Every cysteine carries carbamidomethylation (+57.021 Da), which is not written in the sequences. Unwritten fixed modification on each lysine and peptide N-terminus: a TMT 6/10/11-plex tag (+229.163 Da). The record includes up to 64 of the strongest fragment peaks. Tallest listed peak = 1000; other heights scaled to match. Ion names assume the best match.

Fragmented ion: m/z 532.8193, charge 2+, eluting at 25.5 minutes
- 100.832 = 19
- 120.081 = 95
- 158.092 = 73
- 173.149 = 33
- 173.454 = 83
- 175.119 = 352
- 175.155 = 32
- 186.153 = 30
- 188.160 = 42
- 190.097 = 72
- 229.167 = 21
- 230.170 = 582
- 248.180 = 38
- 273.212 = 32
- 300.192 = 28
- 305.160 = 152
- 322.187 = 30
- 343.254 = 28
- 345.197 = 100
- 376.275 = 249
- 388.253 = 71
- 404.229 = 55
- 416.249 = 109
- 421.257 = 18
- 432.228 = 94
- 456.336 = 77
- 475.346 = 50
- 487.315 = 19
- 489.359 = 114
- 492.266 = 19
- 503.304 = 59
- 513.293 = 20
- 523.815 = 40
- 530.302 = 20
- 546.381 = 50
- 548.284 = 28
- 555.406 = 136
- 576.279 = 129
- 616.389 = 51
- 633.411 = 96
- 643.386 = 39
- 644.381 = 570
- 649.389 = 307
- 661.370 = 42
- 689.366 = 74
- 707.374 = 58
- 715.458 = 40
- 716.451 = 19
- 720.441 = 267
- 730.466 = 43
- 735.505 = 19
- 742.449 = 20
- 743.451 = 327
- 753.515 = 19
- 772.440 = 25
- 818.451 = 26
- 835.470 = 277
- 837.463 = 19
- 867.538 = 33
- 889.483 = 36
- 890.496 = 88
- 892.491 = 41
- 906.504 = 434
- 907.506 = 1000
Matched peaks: y1 +R = 175.119, y2 +F = 322.187, y3 +V = 421.257, y5 +VL = 633.411, y6 +S = 720.441, b1 +D = 345.197, b2 +S = 432.228, b4 +VL = 644.381, b5 +V = 743.451, y1-NH3 = 158.092, y2-NH3 = 305.160, a3 = 503.304, a4 = 616.389, a5 = 715.458, precursor-H2O^2 = 523.815, internal SVL = 300.192, imm(F) = 120.081, cleaved tag = 230.170
Proposed peptide: DSVLVFR
Chance of being right: 95%
Could also be: none
Molecular formula: C46[13C]4H82N11[15N]O13 | Mass error: +1.1 ppm | Explained intensity: 41% | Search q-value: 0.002 | Protein match: ABC transporter F family member 1 (ABCF1, Q9FJH6) | Protein positions: 362-368 | Observed mass: 1063.624 Da

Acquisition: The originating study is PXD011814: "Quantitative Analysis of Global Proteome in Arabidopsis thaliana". The sample derives from Arabidopsis thaliana. Experimental condition: material: seedling. Protein cleavage by trypsin. The measurements used Q Exactive as the mass spectrometer and HCD for fragmentation.